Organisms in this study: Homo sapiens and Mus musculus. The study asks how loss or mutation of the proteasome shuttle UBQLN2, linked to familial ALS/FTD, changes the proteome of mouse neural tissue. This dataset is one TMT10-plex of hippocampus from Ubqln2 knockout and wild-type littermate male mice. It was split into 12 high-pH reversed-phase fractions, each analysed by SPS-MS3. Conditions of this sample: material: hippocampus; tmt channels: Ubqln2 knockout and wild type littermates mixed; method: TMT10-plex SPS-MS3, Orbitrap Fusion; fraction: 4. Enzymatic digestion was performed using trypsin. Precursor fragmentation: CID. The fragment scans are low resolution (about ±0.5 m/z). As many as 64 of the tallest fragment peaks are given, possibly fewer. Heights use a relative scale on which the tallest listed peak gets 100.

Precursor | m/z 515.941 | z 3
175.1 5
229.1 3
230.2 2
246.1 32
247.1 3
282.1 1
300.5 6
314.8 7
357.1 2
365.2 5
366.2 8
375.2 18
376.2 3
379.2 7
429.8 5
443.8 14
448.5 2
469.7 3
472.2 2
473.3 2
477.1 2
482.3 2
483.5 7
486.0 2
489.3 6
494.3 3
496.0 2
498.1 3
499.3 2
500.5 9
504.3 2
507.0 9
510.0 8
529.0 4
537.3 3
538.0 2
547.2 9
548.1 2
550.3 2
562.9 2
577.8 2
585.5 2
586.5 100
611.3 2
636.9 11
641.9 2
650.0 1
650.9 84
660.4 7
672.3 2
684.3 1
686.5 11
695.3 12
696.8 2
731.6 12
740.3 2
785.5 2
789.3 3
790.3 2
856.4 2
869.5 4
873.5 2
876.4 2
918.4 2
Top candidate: (+229.16)-RIEEELGDEAR (very strong)
Mods: a TMT 6/10/11-plex tag on the N-terminus; Elemental formula: C61[13C]4H109N18[15N]O24; Monoisotopic mass: 1544.7997 Da; Cleavages seen: 8 of 10; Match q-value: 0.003; Observed mass: 1544.801 Da; Cleavage: one end was not made by the enzyme; Order not shown by the fragments: R1-E3
Fragment annotation:
175.1 5 y1
229.1 3 y2-NH3
230.2 2 ?
246.1 32 y2
247.1 3 ?
282.1 1 ?
300.5 6 ?
314.8 7 b3 2+
357.1 2 ?
365.2 5 ?
366.2 8 ?
375.2 18 y3
376.2 3 y3 iso1
379.2 7 b4 2+
429.8 5 ?
443.8 14 b5 2+
448.5 2 ?
469.7 3 ?
472.2 2 ?
473.3 2 ?
477.1 2 ?
482.3 2 ?
483.5 7 ?
486.0 2 ?
489.3 6 ?
494.3 3 ?
496.0 2 ?
498.1 3 ?
499.3 2 ?
500.5 9 b6 2+
504.3 2 ?
507.0 9 ?
510.0 8 ?
529.0 4 b7 2+
537.3 3 ?
538.0 2 ?
547.2 9 y5
548.1 2 y5 iso1
550.3 2 ?
562.9 2 ?
577.8 2 ?
585.5 2 ?
586.5 100 b8 2+
611.3 2 ?
636.9 11 ?
641.9 2 ?
650.0 1 ?
650.9 84 b9 2+
660.4 7 y6
672.3 2 ?
684.3 1 ?
686.5 11 b10 2+
695.3 12 ?
696.8 2 ?
731.6 12 ?
740.3 2 ?
785.5 2 ?
789.3 3 y7
790.3 2 y7 iso1
856.4 2 ?
869.5 4 b5-NH3
873.5 2 ?
876.4 2 ?
918.4 2 y8